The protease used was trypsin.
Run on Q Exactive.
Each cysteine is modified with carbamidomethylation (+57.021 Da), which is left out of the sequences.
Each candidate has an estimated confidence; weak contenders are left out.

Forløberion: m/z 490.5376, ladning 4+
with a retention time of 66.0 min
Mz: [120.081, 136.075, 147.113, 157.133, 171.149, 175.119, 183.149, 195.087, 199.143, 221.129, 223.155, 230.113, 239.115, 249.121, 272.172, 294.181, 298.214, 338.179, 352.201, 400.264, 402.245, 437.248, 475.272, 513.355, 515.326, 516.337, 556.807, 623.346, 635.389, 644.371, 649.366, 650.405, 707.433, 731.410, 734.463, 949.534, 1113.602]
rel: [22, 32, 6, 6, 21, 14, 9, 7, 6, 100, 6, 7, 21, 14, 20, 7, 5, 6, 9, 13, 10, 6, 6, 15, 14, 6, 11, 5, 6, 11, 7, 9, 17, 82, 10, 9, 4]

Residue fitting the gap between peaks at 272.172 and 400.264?
The separation is 128.092, consistent with lysine (K) at residue mass 128.095.

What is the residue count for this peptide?
A total of 17 residues.

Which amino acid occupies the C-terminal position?
Arginine (R).

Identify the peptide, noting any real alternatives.
VVTHLLALYNQGHIKPR
Confidence: 0.99

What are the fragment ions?
immonium Y = 136.08 | a2 = 171.15 | y2 = 272.17 | y6 = 707.43 | y4 = 513.36 | y1 = 175.12 | y3 = 400.26 | y9^2 = 556.81 | b7 = 734.46 | y5 = 650.41 | int(THL) = 352.20 | y8 = 949.53 | b4 = 437.25 | y8^2 = 475.27 | b2 = 199.14 | int(LLA) = 298.21

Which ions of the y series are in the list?
y1, y2, y3, y4, y5, y6, y8 and y9.

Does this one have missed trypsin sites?
Missed cleavages: none.

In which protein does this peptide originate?
Synaptic vesicle membrane protein VAT-1 homolog (Vat1, Q3MIE4), residues 352 to 368.